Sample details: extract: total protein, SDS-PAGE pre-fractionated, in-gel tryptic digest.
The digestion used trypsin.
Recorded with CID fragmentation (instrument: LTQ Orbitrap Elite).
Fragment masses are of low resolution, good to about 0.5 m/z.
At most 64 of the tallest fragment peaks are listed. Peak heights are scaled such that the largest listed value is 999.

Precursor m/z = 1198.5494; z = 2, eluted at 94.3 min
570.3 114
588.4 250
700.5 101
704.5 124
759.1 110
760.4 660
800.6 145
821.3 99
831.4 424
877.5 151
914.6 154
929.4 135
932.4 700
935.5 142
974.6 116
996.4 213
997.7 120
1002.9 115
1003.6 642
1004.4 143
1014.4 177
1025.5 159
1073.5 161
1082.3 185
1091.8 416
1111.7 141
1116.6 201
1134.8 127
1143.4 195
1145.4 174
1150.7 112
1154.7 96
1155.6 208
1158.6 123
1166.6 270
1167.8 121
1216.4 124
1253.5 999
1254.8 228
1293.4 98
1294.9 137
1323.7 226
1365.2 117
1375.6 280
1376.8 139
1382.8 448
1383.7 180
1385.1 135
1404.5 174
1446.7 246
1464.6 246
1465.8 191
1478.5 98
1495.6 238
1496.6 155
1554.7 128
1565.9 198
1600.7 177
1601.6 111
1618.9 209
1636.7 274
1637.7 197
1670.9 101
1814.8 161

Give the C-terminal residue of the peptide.
R = arginine.

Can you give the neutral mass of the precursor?
2395.084 Da; that is (m/z − 1.00728) times 2.

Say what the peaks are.
y5 = 588.4; y7 = 760.4; y8 = 831.4; y9 = 932.4; y10 = 1003.6; y11 = 1166.6; y12 = 1253.5; y13 = 1382.8; y14 = 1495.6; y20++ = 1091.8; b5 = 570.3; b9 = 1014.4; b10 = 1143.4; b13 = 1464.6; b15 = 1636.7; b9-H2O = 996.4; b12-H2O = 1375.6; b13-H2O = 1446.7; y10 iso1 = 1004.4; y13 iso1 = 1383.7; b13 iso1 = 1465.8; y14 iso1 = 1496.6; b15 iso1 = 1637.7

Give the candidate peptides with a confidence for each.
#1 LTPEEMAELESYATAGDVQGER (99%)